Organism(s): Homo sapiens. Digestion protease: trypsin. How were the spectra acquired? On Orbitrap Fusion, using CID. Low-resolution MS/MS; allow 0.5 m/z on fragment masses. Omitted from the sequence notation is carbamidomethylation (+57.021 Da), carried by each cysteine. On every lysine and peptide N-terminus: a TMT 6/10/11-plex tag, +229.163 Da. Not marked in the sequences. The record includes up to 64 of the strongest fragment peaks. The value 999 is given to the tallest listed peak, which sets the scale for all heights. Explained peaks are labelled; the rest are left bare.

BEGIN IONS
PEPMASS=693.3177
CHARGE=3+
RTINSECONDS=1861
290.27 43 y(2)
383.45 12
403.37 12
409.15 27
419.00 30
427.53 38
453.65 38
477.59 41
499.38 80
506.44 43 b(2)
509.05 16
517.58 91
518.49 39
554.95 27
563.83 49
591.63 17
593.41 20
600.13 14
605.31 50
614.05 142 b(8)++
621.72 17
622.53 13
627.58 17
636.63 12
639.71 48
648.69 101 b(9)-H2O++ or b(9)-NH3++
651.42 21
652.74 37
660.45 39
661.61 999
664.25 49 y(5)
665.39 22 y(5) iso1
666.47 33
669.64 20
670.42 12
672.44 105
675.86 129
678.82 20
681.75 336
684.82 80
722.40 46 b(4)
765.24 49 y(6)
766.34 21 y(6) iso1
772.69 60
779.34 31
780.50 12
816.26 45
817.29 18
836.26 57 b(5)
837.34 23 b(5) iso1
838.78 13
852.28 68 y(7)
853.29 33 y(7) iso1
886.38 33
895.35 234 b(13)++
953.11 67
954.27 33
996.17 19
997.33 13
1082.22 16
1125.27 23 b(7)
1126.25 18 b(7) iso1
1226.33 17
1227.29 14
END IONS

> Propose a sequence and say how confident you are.
YISENCETSTM(ox)NIDR 99%

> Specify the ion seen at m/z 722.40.
Ion: b(4). m/z: 722.40. Corresponds to the first 4 residues (YISE), charge 1+.

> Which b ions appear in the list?
b2, b4, b5, b7, b8 and b13.